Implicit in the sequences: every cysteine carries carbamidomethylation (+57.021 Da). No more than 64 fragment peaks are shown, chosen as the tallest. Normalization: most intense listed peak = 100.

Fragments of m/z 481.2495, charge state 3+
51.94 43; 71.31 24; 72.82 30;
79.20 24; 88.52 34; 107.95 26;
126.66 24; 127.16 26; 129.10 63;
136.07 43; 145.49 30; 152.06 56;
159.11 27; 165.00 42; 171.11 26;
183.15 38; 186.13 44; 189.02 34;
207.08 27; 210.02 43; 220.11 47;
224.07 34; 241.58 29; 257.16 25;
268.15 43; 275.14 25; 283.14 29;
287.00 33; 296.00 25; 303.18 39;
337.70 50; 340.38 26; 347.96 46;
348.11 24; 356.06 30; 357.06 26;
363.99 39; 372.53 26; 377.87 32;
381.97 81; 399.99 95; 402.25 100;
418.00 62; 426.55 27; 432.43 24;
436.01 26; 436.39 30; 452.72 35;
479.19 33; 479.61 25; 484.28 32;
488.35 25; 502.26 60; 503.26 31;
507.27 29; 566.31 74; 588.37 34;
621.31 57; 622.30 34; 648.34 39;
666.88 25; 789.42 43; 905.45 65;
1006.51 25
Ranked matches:
#1 FYKVDDSGKVQR [secure, 99%]
Chemical formula: C64H100N18O20; Error: -6.6 ppm; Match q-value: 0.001; Protein: Uncharacterized protein (CHLRE_06g273600v5, A8HVK4); Organism: Chlamydomonas reinhardtii
Assignments: 303.18 is y2 +QR, 402.25 is y3 +V, 337.70 is y6++ +SGK, 789.42 is y7 +D, 452.72 is y8++ +D, 502.26 is y9++ +V, 566.31 is y10++ +K, 377.87 is y10+++, 257.16 is y4-NH3++, 283.14 is a2, 136.07 is immonium Y

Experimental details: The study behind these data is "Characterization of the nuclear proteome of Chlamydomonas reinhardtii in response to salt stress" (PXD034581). This one is from Chlamydomonas reinhardtii. Sample details: strain: CC-503 cw92 mt+; material: cells; extract: nuclear proteins; medium: TAP medium; time: 24 h. The digesting enzyme was trypsin. Measurements were performed with maXis as the instrument.